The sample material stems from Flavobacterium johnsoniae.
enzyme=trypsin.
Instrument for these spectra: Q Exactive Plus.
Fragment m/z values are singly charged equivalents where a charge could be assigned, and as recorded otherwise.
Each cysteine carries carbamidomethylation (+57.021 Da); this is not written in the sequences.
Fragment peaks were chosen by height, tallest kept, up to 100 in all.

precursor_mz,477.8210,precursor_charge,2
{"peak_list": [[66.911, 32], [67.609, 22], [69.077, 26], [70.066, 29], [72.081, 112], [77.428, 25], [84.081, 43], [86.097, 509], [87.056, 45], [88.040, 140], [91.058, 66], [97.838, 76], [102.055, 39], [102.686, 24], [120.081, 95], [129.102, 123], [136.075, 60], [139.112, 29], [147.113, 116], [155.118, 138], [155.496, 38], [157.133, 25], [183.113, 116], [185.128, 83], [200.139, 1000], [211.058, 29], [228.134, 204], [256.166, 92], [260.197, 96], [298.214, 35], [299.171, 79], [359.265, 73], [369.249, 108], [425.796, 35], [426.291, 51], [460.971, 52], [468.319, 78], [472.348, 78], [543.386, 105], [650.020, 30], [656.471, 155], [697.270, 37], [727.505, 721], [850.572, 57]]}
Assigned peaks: 147.113 [y1 +K], 260.197 [y2 +L], 359.265 [y3 +V], 472.348 [y4 +I], 543.386 [y5 +A], 656.471 [y6 +L], 727.505 [y7 +A], 228.134 [b2 +NI], 299.171 [b3 +A], 129.102 [y1-H2O], 87.056 [a1], 200.139 [a2], 157.133 [internal IA-CO], 185.128 [internal IA], 256.166 [internal ALA], 298.214 [internal IAL], 369.249 [internal IALA], 72.081 [imm(V)], 84.081 [imm(K-NH3)], 86.097 [imm(L/I)]
Top hit: NIALAIVLK
Confidence: 0.99
Molecular formula: C45H83N11O11
Monoisotopic mass: 953.6274 Da
Mass error: +0.1 ppm
Matched intensity: 74%
Order not fixed by the main ion series: N1-I2